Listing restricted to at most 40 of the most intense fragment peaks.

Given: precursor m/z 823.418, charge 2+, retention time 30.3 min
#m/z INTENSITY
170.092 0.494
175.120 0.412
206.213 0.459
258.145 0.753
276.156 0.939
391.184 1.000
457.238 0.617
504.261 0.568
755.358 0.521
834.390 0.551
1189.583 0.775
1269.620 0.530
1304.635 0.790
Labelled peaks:
276.156  y2
391.184  y3
504.261  y4
1189.583  y10
1304.635  y11
457.238  b4
258.145  y2-H2O
755.358  b7-NH3
Assignment: KNVDSEVQEIIDEK
How sure: probable, 90%
Modifications: none; Theoretical neutral mass: 1644.8206 Da; Explained intensity: 71%; Backbone bonds with an ion: 5 of 13; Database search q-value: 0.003; Measured neutral mass: 1644.821 Da

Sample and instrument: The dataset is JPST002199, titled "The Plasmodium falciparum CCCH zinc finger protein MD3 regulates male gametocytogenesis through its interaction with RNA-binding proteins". Sample details: organism: Plasmodium falciparum. Digestion: trypsin. Fragmentation = HCD.